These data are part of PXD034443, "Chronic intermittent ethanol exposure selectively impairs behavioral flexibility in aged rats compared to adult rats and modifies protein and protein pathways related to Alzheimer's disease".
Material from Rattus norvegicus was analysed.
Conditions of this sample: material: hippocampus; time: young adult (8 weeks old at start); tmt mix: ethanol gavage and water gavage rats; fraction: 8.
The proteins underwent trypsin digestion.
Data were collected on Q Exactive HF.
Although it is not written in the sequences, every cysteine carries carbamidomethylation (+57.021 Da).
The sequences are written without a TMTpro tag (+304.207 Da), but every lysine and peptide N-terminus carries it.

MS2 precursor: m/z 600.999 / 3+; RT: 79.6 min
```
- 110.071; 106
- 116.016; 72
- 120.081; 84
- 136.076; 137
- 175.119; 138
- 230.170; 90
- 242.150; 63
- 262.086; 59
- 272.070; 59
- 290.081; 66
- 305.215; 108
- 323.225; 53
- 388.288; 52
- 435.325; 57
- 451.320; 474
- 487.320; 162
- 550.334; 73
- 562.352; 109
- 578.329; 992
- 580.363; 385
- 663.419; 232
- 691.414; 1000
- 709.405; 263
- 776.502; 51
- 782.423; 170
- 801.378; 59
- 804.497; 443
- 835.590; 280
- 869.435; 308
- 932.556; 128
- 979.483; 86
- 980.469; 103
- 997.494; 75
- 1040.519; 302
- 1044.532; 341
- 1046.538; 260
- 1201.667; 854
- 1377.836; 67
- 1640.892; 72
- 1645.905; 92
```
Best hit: LCILQCEEK
Confidence: 99%
Chemical formula: C65[13C]14H135N15[15N]4O23S2
Monoisotopic mass: 1799.9771 Da
Matched intensity: 60%
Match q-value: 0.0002
Protein match: Prepronociceptin (Pnoc, Q62923)
Protein's organism: Rattus norvegicus
Observed mass: 1799.975 Da
Ions assigned:
m/z 691.41: b3+
m/z 578.33: b2+
m/z 451.32: y1+
m/z 804.50: b4+
m/z 580.36: y2+
m/z 869.44: y4+
m/z 709.41: y3+
m/z 663.42: a3+
m/z 932.56: b5+
m/z 562.35: y2-H2O+
m/z 305.22: intact tag
m/z 980.47: y5-NH3+
m/z 979.48: y5-H2O+
m/z 997.49: y5+
m/z 550.33: a2+
m/z 290.08: int CE
m/z 242.15: int LQ
m/z 272.07: int CE-H2O
m/z 262.09: int CE-CO
m/z 776.50: a4+